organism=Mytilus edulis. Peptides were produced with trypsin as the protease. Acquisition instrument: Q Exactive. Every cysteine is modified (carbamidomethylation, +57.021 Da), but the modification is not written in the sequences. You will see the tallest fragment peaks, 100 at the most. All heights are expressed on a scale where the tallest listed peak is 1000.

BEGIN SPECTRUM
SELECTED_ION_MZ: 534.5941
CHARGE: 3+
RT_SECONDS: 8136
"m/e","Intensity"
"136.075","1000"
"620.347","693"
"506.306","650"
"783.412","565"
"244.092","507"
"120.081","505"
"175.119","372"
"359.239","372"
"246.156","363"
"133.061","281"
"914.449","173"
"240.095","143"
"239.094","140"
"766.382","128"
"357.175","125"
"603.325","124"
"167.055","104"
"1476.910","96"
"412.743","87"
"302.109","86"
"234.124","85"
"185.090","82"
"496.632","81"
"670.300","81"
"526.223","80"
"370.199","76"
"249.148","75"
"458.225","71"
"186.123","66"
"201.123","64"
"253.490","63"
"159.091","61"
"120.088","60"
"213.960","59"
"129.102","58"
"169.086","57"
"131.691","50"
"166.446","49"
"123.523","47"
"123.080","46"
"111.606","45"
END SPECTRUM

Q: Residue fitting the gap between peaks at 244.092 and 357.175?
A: The separation is 113.083, consistent with leucine or isoleucine (L/I) at residue mass 113.084.

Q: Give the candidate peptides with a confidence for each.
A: DQLTTEMYNFIAR
P(correct): 99%

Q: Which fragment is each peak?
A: {"Imm-Y": 136.075, "y(5)": 620.347, "y(4)": 506.306, "y(6)": 783.412, "b(2)": 244.092, "Imm-F": 120.081, "y(1)": 175.119, "y(3)": 359.239, "y(2)": 246.156, "y(7)": 914.449, "y(6)-NH3": 766.382, "b(3)": 357.175, "y(5)-NH3": 603.325, "b(6)-H2O": 670.300, "b(4)": 458.225}

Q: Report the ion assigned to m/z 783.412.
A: m/z 783.412 = y(6); the last 6 residues (YNFIAR), charge 1+.